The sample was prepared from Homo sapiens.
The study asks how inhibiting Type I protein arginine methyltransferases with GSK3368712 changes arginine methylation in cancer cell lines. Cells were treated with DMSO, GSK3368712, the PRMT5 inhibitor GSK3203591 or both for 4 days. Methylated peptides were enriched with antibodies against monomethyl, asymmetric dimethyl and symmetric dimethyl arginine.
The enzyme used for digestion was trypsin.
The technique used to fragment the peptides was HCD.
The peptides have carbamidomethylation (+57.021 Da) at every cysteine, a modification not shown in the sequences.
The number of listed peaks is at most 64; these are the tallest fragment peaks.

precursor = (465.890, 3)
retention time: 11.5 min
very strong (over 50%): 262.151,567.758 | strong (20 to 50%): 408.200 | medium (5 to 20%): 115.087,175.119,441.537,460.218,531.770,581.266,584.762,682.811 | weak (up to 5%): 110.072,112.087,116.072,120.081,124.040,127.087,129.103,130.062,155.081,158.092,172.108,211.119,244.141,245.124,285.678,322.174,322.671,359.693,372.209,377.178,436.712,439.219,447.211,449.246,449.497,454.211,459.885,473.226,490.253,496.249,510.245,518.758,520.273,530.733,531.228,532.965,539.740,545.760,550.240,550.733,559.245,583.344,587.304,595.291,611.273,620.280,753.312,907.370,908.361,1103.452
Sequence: GR(me)GMGR(me)GDGFDSR [probable]
Calculated monoisotopic mass: 1394.6473 Da | Matched intensity: 72% | Backbone bonds with an ion: 8 of 12 | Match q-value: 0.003 | Protein match: SERPINE1 mRNA-binding protein 1 (SERBP1, Q8NC51) | Species: Homo sapiens | Neutral mass: 1394.648 Da | Stretches of unproven order: G1-R2, G3-G5, G7-D8
Labelled peaks:
112.087	immonium R-NH3
120.081	immonium F
158.092	y1-NH3
175.119	y1
211.119	b2-NH3
244.141	y2-H2O
245.124	y2-NH3
262.151	y2
322.174	b6^2+
377.178	y3
408.200	b8^2+
436.712	b9^2+
459.885	precursor-H2O^3+
460.218	precursor-NH3^3+
473.226	b5
510.245	b10^2+
559.245	b11-NH3^2+
567.758	b11^2+
581.266	y5
584.762	y11^2+
611.273	b12^2+
753.312	y7